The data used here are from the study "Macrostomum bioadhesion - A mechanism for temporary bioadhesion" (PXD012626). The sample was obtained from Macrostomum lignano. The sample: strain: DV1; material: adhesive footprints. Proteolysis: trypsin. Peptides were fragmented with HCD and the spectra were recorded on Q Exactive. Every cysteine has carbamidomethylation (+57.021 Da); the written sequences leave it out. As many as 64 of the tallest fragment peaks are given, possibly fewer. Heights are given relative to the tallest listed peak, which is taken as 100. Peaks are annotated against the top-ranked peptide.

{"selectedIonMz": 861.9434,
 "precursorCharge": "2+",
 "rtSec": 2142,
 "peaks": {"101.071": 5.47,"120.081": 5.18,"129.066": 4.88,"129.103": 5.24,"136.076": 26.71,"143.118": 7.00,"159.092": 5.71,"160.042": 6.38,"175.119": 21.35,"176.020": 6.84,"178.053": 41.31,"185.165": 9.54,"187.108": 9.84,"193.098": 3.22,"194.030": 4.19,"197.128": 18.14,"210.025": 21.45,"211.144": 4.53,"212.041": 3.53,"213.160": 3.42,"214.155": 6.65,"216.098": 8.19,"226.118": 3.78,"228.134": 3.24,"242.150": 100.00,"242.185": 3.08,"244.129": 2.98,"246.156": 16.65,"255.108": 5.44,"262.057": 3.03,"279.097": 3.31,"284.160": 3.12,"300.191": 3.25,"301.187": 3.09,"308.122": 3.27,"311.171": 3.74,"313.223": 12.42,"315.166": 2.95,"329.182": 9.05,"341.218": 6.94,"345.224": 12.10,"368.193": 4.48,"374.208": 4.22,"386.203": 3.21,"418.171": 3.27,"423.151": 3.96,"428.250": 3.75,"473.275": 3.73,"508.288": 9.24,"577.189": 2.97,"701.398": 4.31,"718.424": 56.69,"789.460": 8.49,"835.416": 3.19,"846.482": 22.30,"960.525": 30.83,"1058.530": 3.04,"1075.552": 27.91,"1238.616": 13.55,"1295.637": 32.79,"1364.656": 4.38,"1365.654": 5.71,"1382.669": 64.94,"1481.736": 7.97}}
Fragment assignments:
m/z 175.119: y_1
m/z 246.156: y_2
m/z 345.224: y_3
m/z 508.288: y_4
m/z 718.424: y_6
m/z 789.460: y_7
m/z 846.482: y_8
m/z 960.525: y_9
m/z 1075.552: y_10
m/z 1238.616: y_11
m/z 1295.637: y_12
m/z 1382.669: y_13
m/z 1481.736: y_14
m/z 129.066: b_2
m/z 242.150: b_3
m/z 341.218: b_4
m/z 428.250: b_5
m/z 701.398: y_6-NH3
m/z 1058.530: y_10-NH3
m/z 1364.656: y_13-H2O
m/z 1365.654: y_13-NH3
m/z 101.071: a_2
m/z 214.155: a_3
m/z 313.223: a_4
m/z 185.165: internal LV-CO
m/z 187.108: internal VS
m/z 211.144: internal PL
m/z 213.160: internal LV
m/z 226.118: internal GAP
m/z 244.129: internal VSG
m/z 279.097: internal YD
m/z 300.191: internal LVS
m/z 308.122: internal SGY
m/z 374.208: internal PLY
m/z 423.151: internal SGYD
m/z 473.275: internal PLYV
m/z 136.076: imm. Y
Proposed peptide: GALVSGYDNGAPLYVAR, probability 0.99
Formula: C77H119N21O24 | Error: -0.8 ppm | Protein: Uncharacterized protein (BOX15_Mlig012514g1, A0A267FQT9) | Species: Macrostomum lignano | Observed mass: 1721.872 Da | Residues the ladder does not order: G1-A2, P12-L13